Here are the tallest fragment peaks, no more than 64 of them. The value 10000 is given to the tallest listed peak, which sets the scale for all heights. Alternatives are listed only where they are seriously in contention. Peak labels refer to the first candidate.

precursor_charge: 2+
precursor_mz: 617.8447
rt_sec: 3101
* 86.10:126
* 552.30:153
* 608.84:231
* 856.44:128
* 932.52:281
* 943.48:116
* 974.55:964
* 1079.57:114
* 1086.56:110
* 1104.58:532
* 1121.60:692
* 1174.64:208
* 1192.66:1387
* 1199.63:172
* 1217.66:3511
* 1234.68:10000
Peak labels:
| m/z | ion |
|---|---|
| 86.10 | imm(L/I) |
| 552.30 | b8++ |
| 608.84 | p-H2O++ |
| 974.55 | b7 |
| 1086.56 | b8-NH3 |
| 1234.68 | p |
Interpretation: FPRFRNREL (90%)
PTMs: none
Chemical formula: C56H87N19O13
Calculated monoisotopic mass: 1233.6731 Da
Intensity explained: 62%
Bonds covered: 2 of 8
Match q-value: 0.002
Organism: Homo sapiens
Order taken from the database: F1-R7

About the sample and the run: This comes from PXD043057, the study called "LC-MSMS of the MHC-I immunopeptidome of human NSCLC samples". Species: Homo sapiens. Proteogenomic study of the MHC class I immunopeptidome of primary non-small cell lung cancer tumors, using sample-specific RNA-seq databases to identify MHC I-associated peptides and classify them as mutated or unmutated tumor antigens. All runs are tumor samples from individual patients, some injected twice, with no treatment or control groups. Experimental condition: material: lung tumor tissue; clinical group: non-small cell lung carcinoma; extract: MHC class I immunoprecipitation (W6/32), eluted peptides. The workflow contained no protease digestion step. Spectrometer: orbitrap.